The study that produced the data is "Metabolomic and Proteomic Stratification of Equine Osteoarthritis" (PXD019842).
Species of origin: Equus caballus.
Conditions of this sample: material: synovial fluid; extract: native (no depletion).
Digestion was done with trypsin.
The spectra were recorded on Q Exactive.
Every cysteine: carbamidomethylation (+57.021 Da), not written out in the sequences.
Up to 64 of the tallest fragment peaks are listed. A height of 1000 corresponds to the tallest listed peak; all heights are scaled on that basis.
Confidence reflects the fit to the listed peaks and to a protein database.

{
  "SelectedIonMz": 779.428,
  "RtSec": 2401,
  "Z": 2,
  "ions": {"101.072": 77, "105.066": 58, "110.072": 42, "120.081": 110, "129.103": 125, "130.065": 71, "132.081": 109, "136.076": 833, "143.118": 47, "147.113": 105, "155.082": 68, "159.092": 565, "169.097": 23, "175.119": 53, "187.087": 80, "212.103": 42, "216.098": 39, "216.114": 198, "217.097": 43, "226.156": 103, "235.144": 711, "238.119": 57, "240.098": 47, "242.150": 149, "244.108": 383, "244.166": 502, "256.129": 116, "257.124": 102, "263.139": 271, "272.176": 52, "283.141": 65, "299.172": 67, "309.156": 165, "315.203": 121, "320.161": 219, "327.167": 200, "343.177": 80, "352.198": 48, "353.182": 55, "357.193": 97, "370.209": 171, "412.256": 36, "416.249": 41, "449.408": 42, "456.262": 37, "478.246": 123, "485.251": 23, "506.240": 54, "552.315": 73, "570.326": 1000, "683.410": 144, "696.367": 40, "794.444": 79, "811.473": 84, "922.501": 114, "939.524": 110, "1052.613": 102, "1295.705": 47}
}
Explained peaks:
mz,ion
147.113,y1 +K
244.166,y2 +P
315.203,y3 +A
416.249,y4 +T
570.326,y6 +PG
683.410,y7 +I
811.473,y8 +Q
939.524,y9 +Q
456.262,b4
129.103,y1-H2O
226.156,y2-H2O
552.315,y6-H2O
794.444,y8-NH3
922.501,y9-NH3
155.082,int PG
169.097,int AP
238.119,int PGT-H2O
242.150,int QI
256.129,int PGT
257.124,int QQ
327.167,int PGTA
357.193,int VAW
370.209,int QQI
101.072,imm(Q)
136.076,imm(Y)
159.092,imm(W)
Likeliest peptide: VVAWYQQIPGTAPK (0.99)
Modified residues: none
Calculated monoisotopic mass: 1556.8351 Da
Intensity explained: 59%
Peptide ends: one end was not made by the enzyme
Stretches of unproven order: V1-W4, P9-G10